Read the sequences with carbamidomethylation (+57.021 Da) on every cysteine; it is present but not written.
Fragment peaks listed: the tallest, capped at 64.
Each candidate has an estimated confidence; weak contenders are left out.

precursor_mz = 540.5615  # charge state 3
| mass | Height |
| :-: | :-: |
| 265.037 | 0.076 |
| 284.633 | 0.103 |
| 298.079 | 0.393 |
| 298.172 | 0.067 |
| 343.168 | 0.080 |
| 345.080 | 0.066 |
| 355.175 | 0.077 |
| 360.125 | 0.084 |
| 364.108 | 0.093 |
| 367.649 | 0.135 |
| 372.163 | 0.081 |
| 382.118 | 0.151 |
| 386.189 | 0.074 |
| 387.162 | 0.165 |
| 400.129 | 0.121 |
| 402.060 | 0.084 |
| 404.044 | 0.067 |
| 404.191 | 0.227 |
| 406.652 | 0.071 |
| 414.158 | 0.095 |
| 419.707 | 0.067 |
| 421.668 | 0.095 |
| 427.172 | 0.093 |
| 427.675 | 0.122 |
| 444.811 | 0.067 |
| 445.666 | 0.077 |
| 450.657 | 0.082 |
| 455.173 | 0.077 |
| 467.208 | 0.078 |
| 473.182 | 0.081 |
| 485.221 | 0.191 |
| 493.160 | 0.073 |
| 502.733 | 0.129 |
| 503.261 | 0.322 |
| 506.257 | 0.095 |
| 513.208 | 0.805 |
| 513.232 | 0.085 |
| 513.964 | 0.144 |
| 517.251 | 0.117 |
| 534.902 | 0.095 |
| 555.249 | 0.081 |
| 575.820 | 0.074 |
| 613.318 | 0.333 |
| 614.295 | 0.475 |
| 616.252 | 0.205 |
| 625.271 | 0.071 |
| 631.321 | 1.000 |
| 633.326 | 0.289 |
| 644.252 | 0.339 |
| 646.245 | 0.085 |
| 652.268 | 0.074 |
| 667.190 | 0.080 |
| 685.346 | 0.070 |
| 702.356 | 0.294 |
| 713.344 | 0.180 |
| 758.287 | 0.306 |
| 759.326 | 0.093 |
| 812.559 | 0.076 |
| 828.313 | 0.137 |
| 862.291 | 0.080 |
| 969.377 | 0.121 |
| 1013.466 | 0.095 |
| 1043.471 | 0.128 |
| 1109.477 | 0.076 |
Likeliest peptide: not identified

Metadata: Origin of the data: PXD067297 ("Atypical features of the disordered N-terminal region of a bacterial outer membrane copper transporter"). Sample from Caulobacter vibrioides NA1000. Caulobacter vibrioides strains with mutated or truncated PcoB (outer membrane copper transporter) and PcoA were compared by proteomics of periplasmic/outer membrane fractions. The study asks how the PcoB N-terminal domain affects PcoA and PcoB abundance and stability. Cleaved with trypsin. MS used: timsTOF Pro.